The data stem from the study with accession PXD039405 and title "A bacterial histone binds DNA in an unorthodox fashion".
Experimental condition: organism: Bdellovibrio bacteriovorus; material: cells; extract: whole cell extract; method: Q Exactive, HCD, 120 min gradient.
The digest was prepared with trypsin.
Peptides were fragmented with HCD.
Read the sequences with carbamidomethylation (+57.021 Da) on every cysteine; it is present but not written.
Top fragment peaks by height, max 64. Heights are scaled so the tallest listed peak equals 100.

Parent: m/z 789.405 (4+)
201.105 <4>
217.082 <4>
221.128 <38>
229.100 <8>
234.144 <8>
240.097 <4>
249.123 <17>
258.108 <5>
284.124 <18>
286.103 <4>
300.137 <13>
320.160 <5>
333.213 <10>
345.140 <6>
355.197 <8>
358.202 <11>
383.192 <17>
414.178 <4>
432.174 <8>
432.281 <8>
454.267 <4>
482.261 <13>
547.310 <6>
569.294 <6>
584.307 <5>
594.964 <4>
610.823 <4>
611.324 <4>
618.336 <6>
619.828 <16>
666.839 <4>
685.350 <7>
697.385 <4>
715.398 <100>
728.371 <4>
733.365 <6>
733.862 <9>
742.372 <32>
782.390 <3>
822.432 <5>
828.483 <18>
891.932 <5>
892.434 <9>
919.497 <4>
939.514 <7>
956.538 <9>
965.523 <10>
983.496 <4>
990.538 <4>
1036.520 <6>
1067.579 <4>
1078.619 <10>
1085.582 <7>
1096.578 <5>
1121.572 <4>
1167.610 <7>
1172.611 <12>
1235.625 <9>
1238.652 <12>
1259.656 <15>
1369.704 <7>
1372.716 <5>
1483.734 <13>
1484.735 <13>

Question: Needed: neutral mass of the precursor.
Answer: By the relation M = (m/z − 1.00728) × 4, M is 3153.591 Da.

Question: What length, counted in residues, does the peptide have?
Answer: Residues: 30.

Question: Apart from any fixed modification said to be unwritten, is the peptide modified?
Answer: No, none.

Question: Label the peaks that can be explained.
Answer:
201.105,PM-CO internal
217.082,SE internal
221.128,a2+
229.100,PM internal
234.144,y2+
240.097,EQ-H2O internal
249.123,b2+
258.108,EQ internal
284.124,PAD internal
300.137,PMA internal
320.160,b3+
333.213,y3+
345.140,SEQ internal
358.202,y7++
383.192,PADV internal
414.178,AMNP internal
432.174,SSEQ internal
432.281,y4+
482.261,PADVV internal
547.310,y5+
569.294,PADVVS internal
584.307,b11++
610.823,b12-H2O++
611.324,b12-H2O++ M+1
619.828,b12++
685.350,b13++
697.385,y7-H2O+
715.398,y7+
733.862,b14-NH3++
742.372,b14++
782.390,b15-NH3++
828.483,y8+
891.932,b17++
892.434,b17++ M+1
939.514,y9-NH3+
956.538,y9+
983.496,b9+
1067.579,y10-H2O+
1085.582,y10+
1096.578,b10+
1167.610,b11+
1172.611,y11+
1238.652,b12+
1259.656,y12+
1369.704,b13+
1483.734,b14+
1484.735,b14+ M+1

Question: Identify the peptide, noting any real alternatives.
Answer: TFAQDVALHIAAMNPMAISSEQIPADVVSK
Confidence in the match: 0.99